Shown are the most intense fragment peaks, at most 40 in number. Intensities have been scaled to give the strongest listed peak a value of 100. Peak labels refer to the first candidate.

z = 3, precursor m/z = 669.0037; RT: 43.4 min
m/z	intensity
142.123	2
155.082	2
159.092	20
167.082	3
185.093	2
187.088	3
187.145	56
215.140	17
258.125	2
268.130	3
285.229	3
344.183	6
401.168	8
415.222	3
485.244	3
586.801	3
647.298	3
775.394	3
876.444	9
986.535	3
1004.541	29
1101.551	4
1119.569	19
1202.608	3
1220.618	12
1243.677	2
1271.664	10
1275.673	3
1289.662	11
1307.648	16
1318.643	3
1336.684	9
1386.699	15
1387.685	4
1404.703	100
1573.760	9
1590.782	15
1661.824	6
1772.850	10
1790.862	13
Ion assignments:
159.092 → imm W
167.082 → internal-PS-H2O
185.093 → internal-PS
187.145 → a2
215.140 → b2
258.125 → internal-AW
344.183 → b3
401.168 → internal-PSTD
415.222 → b4
647.298 → y5
775.394 → y6
876.444 → y7
986.535 → y8-H2O
1004.541 → y8
1101.551 → y9-H2O
1119.569 → y9
1202.608 → y10-H2O
1220.618 → y10
1307.648 → y11
1386.699 → y12-H2O
1387.685 → y12-NH3
1404.703 → y12
1573.760 → y13-NH3
1590.782 → y13
1661.824 → y14
1790.862 → y15
Candidate: TLEAWPSTDKTKREEVD (secure, 99%)
PTMs: none
Molecular formula: C86H137N23O32
Calculated monoisotopic mass: 2003.9800 Da
Bonds covered: 11 of 16
Protein's organism: Homo sapiens
Residues whose order the peaks leave open: T1-L2, R13-D17

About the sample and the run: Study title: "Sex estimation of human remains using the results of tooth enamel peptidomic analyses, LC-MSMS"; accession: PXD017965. The material is from Homo sapiens. The analysis was done without digesting the sample with a protease. The instrument was Q Exactive.